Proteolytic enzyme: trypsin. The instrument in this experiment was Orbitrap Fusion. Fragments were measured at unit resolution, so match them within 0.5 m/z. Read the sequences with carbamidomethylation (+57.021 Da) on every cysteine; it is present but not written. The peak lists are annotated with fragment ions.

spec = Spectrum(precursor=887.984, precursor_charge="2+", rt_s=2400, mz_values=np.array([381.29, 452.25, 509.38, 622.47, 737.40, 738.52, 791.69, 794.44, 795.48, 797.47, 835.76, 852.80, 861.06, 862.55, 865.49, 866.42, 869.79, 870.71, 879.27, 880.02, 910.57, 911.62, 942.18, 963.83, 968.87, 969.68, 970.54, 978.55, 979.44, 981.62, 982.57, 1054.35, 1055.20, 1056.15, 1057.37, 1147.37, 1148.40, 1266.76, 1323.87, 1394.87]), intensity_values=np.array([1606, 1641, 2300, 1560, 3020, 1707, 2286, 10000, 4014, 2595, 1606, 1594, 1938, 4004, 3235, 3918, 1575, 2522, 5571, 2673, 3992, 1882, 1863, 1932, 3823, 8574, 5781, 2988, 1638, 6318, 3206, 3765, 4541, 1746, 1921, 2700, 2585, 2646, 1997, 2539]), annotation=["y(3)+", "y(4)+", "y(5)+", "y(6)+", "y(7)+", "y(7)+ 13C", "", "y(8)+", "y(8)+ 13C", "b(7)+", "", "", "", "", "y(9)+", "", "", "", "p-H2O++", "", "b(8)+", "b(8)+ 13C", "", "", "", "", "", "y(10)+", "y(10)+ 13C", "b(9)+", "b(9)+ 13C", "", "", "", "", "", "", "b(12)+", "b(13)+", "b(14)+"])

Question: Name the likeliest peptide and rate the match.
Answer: {"QIEIEALLAGDIGAFSK": "99%"}

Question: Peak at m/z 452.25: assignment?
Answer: The peak at m/z 452.25 is assigned to y(4)+, which represents the last 4 residues (AFSK), charge 1+.

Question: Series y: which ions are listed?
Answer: y3, y4, y5, y6, y7, y8, y9 and y10.

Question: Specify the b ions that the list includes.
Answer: b7, b8, b9, b12, b13 and b14.

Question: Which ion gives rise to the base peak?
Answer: The ion y(8)+ gives the peak at m/z 794.44; it corresponds to the last 8 residues (GDIGAFSK), charge 1+.